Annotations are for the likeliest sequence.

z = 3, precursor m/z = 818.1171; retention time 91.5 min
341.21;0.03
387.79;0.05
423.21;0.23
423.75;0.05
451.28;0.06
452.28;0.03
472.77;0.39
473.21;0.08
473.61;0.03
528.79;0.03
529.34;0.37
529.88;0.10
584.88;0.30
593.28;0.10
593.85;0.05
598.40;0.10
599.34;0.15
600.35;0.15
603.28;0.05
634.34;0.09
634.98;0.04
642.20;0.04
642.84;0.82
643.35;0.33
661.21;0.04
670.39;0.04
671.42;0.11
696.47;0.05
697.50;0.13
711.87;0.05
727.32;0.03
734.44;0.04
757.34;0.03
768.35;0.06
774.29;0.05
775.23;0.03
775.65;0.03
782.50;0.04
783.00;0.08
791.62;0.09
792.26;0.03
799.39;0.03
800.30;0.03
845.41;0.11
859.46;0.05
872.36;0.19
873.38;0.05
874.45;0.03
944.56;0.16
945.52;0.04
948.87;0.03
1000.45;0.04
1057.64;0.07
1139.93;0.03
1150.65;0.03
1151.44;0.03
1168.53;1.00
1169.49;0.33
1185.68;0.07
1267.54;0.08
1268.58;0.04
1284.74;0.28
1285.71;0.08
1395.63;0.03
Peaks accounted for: b6++ 423.21, b7++ 472.77, b8++ or b3-NH3 529.34, y11++ 584.88, b9++ 593.28, y5 603.28, b10++ 642.84, b4 661.21, b5 774.29, b5 isotope 775.23, b6 845.41, y8 872.36, y8 isotope 873.38, b7 944.56, b7 isotope 945.52, y9 1000.45, b8 1057.64, y11 1168.53, y11 isotope 1169.49, b9 1185.68, y12 1267.54, y12 isotope 1268.58, b10 1284.74, b10 isotope 1285.71, y13 1395.63
Assignment: (tmtpro)-GLADLAVLQVPAQGPDGEELR
Certainty: almost certain
Calculated mass: 2451.3294 Da; Matched intensity: 67%; Backbone bonds with an ion: 10 of 20; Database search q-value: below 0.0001; Protein match: Glycogen debranching enzyme (KY5_2555c, A0A291Q7W4); Residues: 263-283; Protein's organism: Streptomyces formicae; Order taken from the database: G1-D4, P11-A12, G14-D16, G17-R21

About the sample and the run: Species sampled: Streptomyces formicae. The sample: material: whole-cell biomass; medium: SFM agar; time: 5 days growth. Enzymatic digestion was performed using trypsin. Instrument and fragmentation method: Orbitrap Eclipse, CID. Expect fragment mass errors of up to 0.5 m/z.